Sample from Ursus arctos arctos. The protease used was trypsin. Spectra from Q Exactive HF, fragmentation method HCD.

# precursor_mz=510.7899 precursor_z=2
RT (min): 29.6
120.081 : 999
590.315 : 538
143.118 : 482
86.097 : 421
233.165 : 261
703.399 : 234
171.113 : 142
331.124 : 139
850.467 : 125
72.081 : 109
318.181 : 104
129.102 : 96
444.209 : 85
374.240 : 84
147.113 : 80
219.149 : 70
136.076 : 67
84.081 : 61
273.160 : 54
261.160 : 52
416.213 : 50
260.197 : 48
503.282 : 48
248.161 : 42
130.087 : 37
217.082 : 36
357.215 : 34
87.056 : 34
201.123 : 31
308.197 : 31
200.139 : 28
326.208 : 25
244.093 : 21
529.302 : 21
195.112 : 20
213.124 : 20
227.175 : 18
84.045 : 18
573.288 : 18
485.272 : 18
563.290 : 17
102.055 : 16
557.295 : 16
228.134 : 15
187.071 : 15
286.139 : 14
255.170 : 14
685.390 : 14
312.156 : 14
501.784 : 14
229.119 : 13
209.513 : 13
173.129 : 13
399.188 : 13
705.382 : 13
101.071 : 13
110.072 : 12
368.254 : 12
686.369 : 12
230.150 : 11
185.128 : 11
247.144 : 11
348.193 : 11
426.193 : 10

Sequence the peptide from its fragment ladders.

The precursor, m/z 510.7899 with charge state 2+, has neutral mass 1019.565 Da.

y series, read from the C-terminus, starting from water plus a proton (19.018):
y1 147.113: +128.095 = K
y2 260.197: +113.084 = L/I
y3 374.240: +114.043 = N
y4 503.282: +129.042 = E
y5 590.315: +87.033 = S
y6 703.399: +113.084 = L/I
y7 850.467: +147.068 = F
Last y ion to MH+: 170.11 = a gap consistent with A + V, or G + L/I

Reading the b ions from the N-terminus, with a proton (1.007) as the start:
b2 171.113: +170.106 = a gap consistent with A + V, or G + L/I
b3 318.181: +147.068 = F

Combined: (170.106 Da)FLSENLK. These steps give only the mass of each gap. L is written for L/I.

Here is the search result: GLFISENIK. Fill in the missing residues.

GL weighs 170.106, for the gap of 170.106.
Calculated mass 1019.565 Da; observed 1019.565 Da.

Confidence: 99%
Matched peaks: imm E-H2O = 84.045 | imm K-NH3 = 84.081 | imm L/I = 86.097 | imm N = 87.056 | imm E = 102.055 | imm F = 120.081 | y1-H2O = 129.102 | y1-NH3 = 130.087 | a2 = 143.118 | y1 = 147.113 | b2 = 171.113 | int IS-CO = 173.129 | int NI-CO = 200.139 | int IS = 201.123 | int SE = 217.082 | int NI = 228.134 | int LF-CO = 233.165 | int EN = 244.093 | y2 = 260.197 | int LF = 261.160 | b3 = 318.181 | int SEN = 331.124 | int FIS = 348.193 | y3-NH3 = 357.215 | y3 = 374.240 | int ISEN = 444.209 | y4-H2O = 485.272 | precursor-H2O^2+ = 501.784 | y4 = 503.282 | y5-NH3 = 573.288 | y5 = 590.315 | y6-H2O = 685.390 | y6-NH3 = 686.369 | y6 = 703.399 | y7 = 850.467